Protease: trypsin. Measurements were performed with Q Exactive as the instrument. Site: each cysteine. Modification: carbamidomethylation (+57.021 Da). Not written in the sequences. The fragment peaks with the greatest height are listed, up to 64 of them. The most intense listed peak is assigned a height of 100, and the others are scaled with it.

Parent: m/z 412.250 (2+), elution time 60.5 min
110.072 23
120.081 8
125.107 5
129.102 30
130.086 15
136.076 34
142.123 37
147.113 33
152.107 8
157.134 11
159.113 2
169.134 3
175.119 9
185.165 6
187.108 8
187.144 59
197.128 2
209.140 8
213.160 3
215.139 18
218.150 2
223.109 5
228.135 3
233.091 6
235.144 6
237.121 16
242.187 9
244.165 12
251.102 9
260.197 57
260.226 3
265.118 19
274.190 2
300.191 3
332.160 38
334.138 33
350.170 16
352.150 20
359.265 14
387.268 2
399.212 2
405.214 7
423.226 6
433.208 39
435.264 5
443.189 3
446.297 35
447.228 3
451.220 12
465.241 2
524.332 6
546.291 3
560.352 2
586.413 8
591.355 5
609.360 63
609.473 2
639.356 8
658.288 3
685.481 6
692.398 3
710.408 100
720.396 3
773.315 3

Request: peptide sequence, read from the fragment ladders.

The precursor ion at m/z 412.250 carries charge 2+, so its neutral mass is 822.485 Da.

The y ions, taken from the C-terminus, build up from water plus a proton (19.018):
y1 147.113: +128.095 = K
y2 260.197: +113.084 = L/I
y3 359.265: +99.068 = V
y4 446.297: +87.032 = S
y5 609.360: +163.063 = Y
y6 710.408: +101.048 = T
Remainder from the last y ion to MH+: 113.08 = L/I

The peptide matched here is ITYSVIK; its mass is calculated as 822.485 Da. The masses do not tell L from I, so that choice is not read from the ladders.

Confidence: 99%
Peak labels:
710.408 y6
609.360 y5
187.144 a2
260.197 y2
332.160 int(YSV-H2O)
446.297 y4
136.076 Y immonium
334.138 int(TYS-H2O)
147.113 y1
129.102 y1-H2O
352.150 int(TYS)
265.118 int(TY)
215.139 b2
350.170 int(YSV)
237.121 int(TY-CO)
130.086 y1-NH3
359.265 y3
451.220 int(TYSV)
251.102 int(YS)
242.187 y2-H2O
187.108 int(SV)
233.091 int(YS-H2O)
185.165 int(VI-CO)
591.355 y5-H2O
223.109 int(YS-CO)
546.291 b5-H2O
447.228 b4-H2O
213.160 int(VI)
692.398 y6-H2O
300.191 int(SVI)
159.113 int(SV-CO)
197.128 b2-H2O